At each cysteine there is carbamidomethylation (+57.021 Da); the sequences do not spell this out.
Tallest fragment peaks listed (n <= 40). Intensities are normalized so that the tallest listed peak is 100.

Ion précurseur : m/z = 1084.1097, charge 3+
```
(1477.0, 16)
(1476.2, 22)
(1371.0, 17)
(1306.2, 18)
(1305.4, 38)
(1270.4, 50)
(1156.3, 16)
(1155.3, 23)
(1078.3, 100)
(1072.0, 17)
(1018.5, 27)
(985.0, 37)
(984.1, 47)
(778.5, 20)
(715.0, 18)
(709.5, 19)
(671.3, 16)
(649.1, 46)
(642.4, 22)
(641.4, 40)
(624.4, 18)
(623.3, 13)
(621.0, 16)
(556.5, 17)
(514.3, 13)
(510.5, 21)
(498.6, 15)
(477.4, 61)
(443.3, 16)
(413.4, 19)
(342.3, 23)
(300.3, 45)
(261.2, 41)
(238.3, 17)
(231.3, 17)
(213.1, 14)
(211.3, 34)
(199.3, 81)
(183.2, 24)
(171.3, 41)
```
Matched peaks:
a2	171.3
b2	199.3
y2	261.2
b3	300.3
y4	477.4
b5	510.5
b6-H2O	623.3
b6	641.4
b6 isotope	642.4
y6	649.1
y12++	709.5
y7	778.5
y28+++	1018.5
precursor-H2O+++	1078.3
y21++	1155.3
y23++	1270.4
y24++	1305.4
y25++	1371.0
y27++	1476.2
Interpretation: TPTPLMAN[+0.9840]DSTETSEAGEEEEDHEGDSENK
Estimated confidence: 55%
Close rivals: TPTPLMANDSTETSEAGEEEEDHEGDSENK with an M+1 precursor, probability 15%
Deamidation and a 13C precursor both add about 1 Da.
Observed mass: 3249.307 Da

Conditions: The study covers Homo sapiens and Mus musculus. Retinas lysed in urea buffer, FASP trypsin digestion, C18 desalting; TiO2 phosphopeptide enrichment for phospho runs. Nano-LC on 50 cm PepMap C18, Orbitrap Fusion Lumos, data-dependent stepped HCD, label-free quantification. The proteins were cleaved with trypsin. The peptide ions were fragmented by HCD; the mass spectrometer was Orbitrap Fusion Lumos. MS2 resolution: low (0.5 m/z tolerance).